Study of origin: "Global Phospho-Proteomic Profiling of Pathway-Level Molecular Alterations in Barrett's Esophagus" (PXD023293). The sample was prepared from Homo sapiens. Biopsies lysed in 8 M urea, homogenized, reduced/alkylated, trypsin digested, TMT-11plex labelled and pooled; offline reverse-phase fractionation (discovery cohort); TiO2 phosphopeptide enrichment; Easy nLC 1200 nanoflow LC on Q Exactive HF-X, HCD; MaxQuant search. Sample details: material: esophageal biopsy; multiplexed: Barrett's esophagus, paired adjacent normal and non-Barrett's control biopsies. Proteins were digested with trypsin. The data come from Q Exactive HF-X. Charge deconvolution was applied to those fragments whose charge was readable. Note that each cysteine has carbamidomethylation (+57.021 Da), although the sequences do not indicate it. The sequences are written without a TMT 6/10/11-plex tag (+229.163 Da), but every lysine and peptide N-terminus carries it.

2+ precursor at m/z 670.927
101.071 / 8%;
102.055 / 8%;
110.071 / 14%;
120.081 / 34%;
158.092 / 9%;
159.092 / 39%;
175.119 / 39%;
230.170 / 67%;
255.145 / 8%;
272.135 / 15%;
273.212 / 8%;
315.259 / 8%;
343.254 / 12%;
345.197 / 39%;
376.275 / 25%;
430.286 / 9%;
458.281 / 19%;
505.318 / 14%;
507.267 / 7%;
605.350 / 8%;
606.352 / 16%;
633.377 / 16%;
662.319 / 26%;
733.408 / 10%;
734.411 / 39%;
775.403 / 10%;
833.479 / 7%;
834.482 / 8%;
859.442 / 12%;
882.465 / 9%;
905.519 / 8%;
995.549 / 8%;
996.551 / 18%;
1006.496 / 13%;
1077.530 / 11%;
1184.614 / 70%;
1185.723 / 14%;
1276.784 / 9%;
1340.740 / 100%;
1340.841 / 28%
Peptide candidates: {"IIQLLGTTPR": 0.60, "something unlisted": 0.40}
Precursor neutral mass: 1339.839 Da
Fragment matches:
101.071 / 8% imm Q;
102.055 / 8% none;
110.071 / 14% none;
120.081 / 34% none;
158.092 / 9% y1-NH3;
159.092 / 39% none;
175.119 / 39% y1;
230.170 / 67% whole tag;
255.145 / 8% y2-NH3;
272.135 / 15% none;
273.212 / 8% none;
315.259 / 8% a1;
343.254 / 12% b1;
345.197 / 39% none;
376.275 / 25% none;
430.286 / 9% none;
458.281 / 19% none;
505.318 / 14% none;
507.267 / 7% none;
605.350 / 8% none;
606.352 / 16% none;
633.377 / 16% none;
662.319 / 26% none;
733.408 / 10% none;
734.411 / 39% none;
775.403 / 10% none;
833.479 / 7% none;
834.482 / 8% none;
859.442 / 12% none;
882.465 / 9% none;
905.519 / 8% none;
995.549 / 8% none;
996.551 / 18% none;
1006.496 / 13% none;
1077.530 / 11% none;
1184.614 / 70% none;
1185.723 / 14% none;
1276.784 / 9% none;
1340.740 / 100% none;
1340.841 / 28% parent